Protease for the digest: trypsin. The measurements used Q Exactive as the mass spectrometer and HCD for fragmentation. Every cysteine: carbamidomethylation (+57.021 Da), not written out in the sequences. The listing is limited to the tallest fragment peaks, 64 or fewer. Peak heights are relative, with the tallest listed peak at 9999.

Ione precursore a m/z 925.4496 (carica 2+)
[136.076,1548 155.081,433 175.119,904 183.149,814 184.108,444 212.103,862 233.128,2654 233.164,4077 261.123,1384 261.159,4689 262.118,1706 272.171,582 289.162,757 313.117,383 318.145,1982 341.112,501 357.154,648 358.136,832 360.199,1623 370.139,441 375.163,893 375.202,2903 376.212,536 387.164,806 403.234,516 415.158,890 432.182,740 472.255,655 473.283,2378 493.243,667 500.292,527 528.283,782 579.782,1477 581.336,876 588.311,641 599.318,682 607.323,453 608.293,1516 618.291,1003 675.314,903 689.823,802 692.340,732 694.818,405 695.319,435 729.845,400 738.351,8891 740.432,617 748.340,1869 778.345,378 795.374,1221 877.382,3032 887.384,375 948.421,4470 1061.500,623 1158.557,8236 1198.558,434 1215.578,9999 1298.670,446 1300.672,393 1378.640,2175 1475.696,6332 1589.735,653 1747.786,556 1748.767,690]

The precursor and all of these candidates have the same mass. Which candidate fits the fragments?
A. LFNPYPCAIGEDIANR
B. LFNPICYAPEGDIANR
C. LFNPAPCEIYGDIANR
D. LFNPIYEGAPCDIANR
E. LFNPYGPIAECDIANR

E = LFNPYGPIAECDIANR. Matched b and y ions stand at 16 for A, 14 for B, 14 for C, 15 for D and 23 for E.

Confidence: very strong
Assigned peaks: 175.12 = y1 | 289.16 = y2 | 360.20 = y3 | 473.28 = y4 | 588.31 = y5 | 748.34 = y6 | 877.38 = y7 | 948.42 = y8 | 1061.50 = y9 | 1158.56 = y10 | 579.78 = y10 2+ | 1215.58 = y11 | 608.29 = y11 2+ | 1378.64 = y12 | 689.82 = y12 2+ | 1475.70 = y13 | 738.35 = y13 2+ | 1589.74 = y14 | 795.37 = y14 2+ | 261.16 = b2 | 375.20 = b3 | 472.26 = b4 | 692.34 = b6 | 1198.56 = y11-NH3 | 618.29 = b5-NH3 | 675.31 = b6-NH3 | 233.16 = a2 | 155.08 = int. GP | 184.11 = int. NP-CO | 212.10 = int. NP | 233.13 = int. PY-CO | 261.12 = int. PY | 262.12 = int. FN | 318.15 = int. PYG | 375.16 = int. NPY | 528.28 = int. PYGPI | 599.32 = int. PYGPIA | 136.08 = immonium Y